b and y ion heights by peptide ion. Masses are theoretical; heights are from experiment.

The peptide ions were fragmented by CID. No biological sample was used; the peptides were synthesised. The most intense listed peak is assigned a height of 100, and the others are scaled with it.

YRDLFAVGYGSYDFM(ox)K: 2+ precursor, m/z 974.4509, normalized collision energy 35
435.199/14% = b(3)
441.217/21% = y(3)
695.351/14% = b(5)
766.388/29% = b(6)
863.360/21% = y(7)
865.457/100% = b(7)
922.478/14% = b(8)
1083.445/64% = y(9)
1085.542/43% = b(9)
1142.563/14% = b(10)
1182.514/21% = y(10)
1229.595/14% = b(11)
1253.551/14% = y(11)
1392.658/14% = b(12)
1507.685/93% = b(13)
1513.703/7% = y(13)
1654.754/21% = b(14)
1801.789/7% = b(15)

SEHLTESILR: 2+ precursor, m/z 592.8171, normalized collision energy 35
175.119/2% = y(1)
288.203/4% = y(2)
354.141/20% = b(3)
401.287/2% = y(3)
449.219/2% = b(8)^2
467.225/17% = b(4)
484.780/100% = y(8)^2
488.319/11% = y(4)
549.301/3% = y(9)^2
568.273/5% = b(5)
617.362/12% = y(5)
697.315/4% = b(6)
718.409/55% = y(6)
831.493/32% = y(7)
897.431/2% = b(8)
968.552/4% = y(8)
1010.515/3% = b(9)

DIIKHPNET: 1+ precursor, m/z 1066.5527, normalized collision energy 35
460.204/24% = y(4)
597.263/72% = y(5)
607.356/28% = b(5)
704.409/8% = b(6)
725.358/48% = y(6)
818.452/12% = b(7)
838.442/20% = y(7)
947.495/100% = b(8)
951.526/44% = y(8)

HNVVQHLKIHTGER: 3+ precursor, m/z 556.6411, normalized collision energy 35
175.119/4% = y(1)
231.619/4% = y(4)^2
252.109/17% = b(2)
351.178/6% = b(3)
356.690/4% = y(6)^2
358.185/24% = b(6)^2
361.183/4% = y(3)
414.727/15% = b(7)^2
420.738/9% = y(7)^2
450.246/6% = b(4)
462.231/13% = y(4)
477.280/17% = y(8)^2
478.775/15% = b(8)^2
535.317/22% = b(9)^2
545.809/7% = y(9)^2
578.305/15% = b(5)
599.290/35% = y(5)
603.846/9% = b(10)^2
609.839/2% = y(10)^2
654.370/9% = b(11)^2
659.373/35% = y(11)^2
708.907/69% = y(12)^2
712.374/37% = y(6)
715.363/17% = b(6)
747.402/11% = b(13)^2
765.929/100% = y(13)^2
828.448/11% = b(7)
840.469/26% = y(7)
953.553/6% = y(8)

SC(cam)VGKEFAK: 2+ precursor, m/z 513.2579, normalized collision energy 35
147.113/2% = y(1)
218.150/6% = y(2)
248.070/42% = b(2)
347.138/9% = b(3)
365.218/18% = y(3)
389.727/13% = y(7)^2
404.160/3% = b(4)
440.205/1% = b(8)^2
469.742/20% = y(8)^2
494.261/17% = y(4)
532.255/4% = b(5)
622.356/8% = y(5)
661.297/25% = b(6)
679.377/100% = y(6)
778.446/100% = y(7)
808.366/8% = b(7)
879.403/30% = b(8)

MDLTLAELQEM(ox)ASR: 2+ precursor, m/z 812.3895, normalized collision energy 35
262.151/5% = y(2)
333.188/10% = y(3)
360.159/5% = b(3)
425.708/10% = y(7)^2
461.206/7% = b(4)
480.223/15% = y(4)
490.229/3% = y(8)^2
525.748/5% = y(9)^2
574.291/16% = b(5)
582.290/4% = y(10)^2
609.266/48% = y(5)
632.814/7% = y(11)^2
645.328/15% = b(6)
689.356/19% = y(12)^2
737.325/71% = y(6)
746.869/7% = y(13)^2
774.370/27% = b(7)
850.409/58% = y(7)
887.454/34% = b(8)
979.451/71% = y(8)
1015.513/29% = b(9)
1050.488/100% = y(9)
1144.555/34% = b(10)
1163.573/30% = y(10)
1264.620/16% = y(11)
1291.591/16% = b(11)
1362.628/23% = b(12)
1377.704/3% = y(12)
1449.660/18% = b(13)

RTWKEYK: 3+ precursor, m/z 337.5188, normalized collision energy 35
129.582/78% = b(2)^2
147.113/19% = y(1)
222.621/7% = b(3)^2
258.156/41% = b(2)
284.160/7% = y(4)^2
286.669/22% = b(4)^2
310.176/100% = y(2)
351.190/63% = b(5)^2
377.200/7% = y(5)^2
427.724/19% = y(6)^2
432.722/74% = b(6)^2
439.219/52% = y(3)
444.235/81% = b(3)
567.314/11% = y(4)
572.330/22% = b(4)

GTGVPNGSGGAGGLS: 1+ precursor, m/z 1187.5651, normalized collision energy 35
518.257/2% = y(7)
605.289/1% = y(8)
662.310/3% = y(9)
776.353/1% = y(10)
855.396/13% = b(11)
873.406/100% = y(11)
912.417/1% = b(12)
969.438/2% = b(13)
972.474/2% = y(12)
1029.496/11% = y(13)
1082.522/15% = b(14)

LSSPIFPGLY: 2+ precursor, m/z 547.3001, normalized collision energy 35
182.081/13% = y(1)
201.123/1% = b(2)
295.165/2% = y(2)
352.187/2% = y(3)
385.208/2% = b(4)
449.239/100% = y(4)
498.292/45% = b(5)
596.308/63% = y(5)
645.361/77% = b(6)
742.413/2% = b(7)
799.435/4% = b(8)
806.445/3% = y(7)
893.477/1% = y(8)
912.519/28% = b(9)